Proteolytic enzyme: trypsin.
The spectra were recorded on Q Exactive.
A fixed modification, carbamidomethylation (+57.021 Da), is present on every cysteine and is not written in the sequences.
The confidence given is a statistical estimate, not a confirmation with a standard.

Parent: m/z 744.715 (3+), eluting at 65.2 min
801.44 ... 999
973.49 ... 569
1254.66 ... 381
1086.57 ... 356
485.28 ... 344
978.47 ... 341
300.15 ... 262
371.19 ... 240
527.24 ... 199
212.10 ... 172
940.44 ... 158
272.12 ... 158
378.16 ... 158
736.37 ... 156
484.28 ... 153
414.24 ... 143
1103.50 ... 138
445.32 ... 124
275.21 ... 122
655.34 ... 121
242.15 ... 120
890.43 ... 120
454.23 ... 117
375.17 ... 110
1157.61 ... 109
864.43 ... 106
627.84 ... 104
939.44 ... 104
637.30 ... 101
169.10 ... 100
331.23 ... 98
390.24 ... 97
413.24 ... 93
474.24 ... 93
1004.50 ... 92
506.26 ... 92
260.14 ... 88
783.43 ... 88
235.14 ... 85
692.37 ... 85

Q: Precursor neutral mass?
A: 2231.123 Da; that is (m/z − 1.00728) times 3.

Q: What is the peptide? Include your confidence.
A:
1. MKDVYVQNPALGDPNSLDKK	99%

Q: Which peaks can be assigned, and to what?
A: {"y7": 801.44, "y9": 973.49, "y12": 1254.66, "y10": 1086.57, "b8": 978.47, "PNSLD internal": 527.24, "NP internal": 212.10, "DVY internal": 378.16, "b6": 736.37, "y2": 275.21, "PNSLDK internal": 655.34, "ALG internal": 242.15, "PALGD internal": 454.23, "b3": 375.17, "y11": 1157.61, "b7": 864.43, "y12++": 627.84, "b5": 637.30, "PA internal": 169.10, "y3": 390.24, "b4": 474.24, "KDVY internal": 506.26, "b2": 260.14, "y7-H2O": 783.43}

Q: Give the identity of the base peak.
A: The peak at m/z 801.44 is assigned to y7, which represents the last 7 residues (PNSLDKK), charge 1+.

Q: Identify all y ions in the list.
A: y2, y3, y7, y9, y10, y11 and y12.

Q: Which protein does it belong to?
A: FNBP1 (MEDL_18823, A0A8S3R946), residues 381 to 400.

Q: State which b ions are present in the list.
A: b2, b3, b4, b5, b6, b7 and b8.